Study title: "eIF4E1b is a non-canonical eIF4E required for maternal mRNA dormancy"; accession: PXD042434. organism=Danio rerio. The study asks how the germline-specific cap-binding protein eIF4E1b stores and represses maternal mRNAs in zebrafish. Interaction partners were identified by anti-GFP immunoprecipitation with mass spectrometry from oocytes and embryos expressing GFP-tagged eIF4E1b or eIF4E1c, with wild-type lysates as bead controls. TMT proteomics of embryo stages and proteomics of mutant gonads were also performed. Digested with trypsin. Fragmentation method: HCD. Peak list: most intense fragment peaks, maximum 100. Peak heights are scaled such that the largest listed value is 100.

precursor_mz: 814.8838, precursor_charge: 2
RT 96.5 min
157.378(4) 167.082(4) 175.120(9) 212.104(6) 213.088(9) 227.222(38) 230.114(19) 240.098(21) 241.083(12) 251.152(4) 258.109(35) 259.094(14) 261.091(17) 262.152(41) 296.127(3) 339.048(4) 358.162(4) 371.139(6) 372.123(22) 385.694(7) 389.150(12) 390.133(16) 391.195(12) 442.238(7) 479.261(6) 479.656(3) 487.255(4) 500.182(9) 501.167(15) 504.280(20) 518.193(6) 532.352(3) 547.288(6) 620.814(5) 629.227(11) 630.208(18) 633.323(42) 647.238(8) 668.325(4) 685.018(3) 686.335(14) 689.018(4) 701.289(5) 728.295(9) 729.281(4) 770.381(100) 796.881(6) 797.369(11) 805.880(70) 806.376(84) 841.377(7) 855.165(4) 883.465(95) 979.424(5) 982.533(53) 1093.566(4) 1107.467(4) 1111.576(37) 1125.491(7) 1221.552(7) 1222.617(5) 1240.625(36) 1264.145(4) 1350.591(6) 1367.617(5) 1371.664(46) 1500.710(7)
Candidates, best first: {"QEMEEVLHELESR": "very high"}
Theoretical neutral mass: 1627.7512 Da
Matched intensity: 89%
Backbone bonds with an ion: 12 of 12
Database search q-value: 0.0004
Protein match: Myosin-9a isoform X1 (myh9a, A0A8M2BD16)
Explained peaks: y6 = 770.381 | y7 = 883.465 | prec-NH3 2+ = 806.376 | prec-H2O 2+ = 805.880 | y8 = 982.533 | y11 = 1371.664 | y5 = 633.323 | y2 = 262.152 | y9 = 1111.576 | y10 = 1240.625 | b2 = 258.109 | b3-NH3 = 372.123 | b2-H2O = 240.098 | y4 = 504.280 | a2 = 230.114 | b5-NH3 = 630.208 | internal-EM = 261.091 | internal-EME = 390.133 | b4-NH3 = 501.167 | internal-EE = 259.094 | y11 2+ = 686.335 | b2-NH3 = 241.083 | y3 = 391.195 | b3 = 389.150 | b5-H2O = 629.227 | b6-H2O = 728.295 | y1 = 175.120 | b4-H2O = 500.182 | b5 = 647.238 | b9 = 1125.491 | b10-NH3 = 1221.552 | y7 2+ = 442.238 | y12 = 1500.710 | b7-H2O = 841.377 | y6 2+ = 385.694 | b3-H2O = 371.139 | b4 = 518.193 | b11-NH3 = 1350.591 | internal-EVLH = 479.261 | y9-H2O 2+ = 547.288 | b8-NH3 = 979.424 | b11 = 1367.617 | y10-H2O = 1222.617 | y10 2+ = 620.814 | internal-EEV = 358.162 | y9-H2O = 1093.566 | b6-NH3 = 729.281 | internal-LH = 251.152 | y4-NH3 = 487.255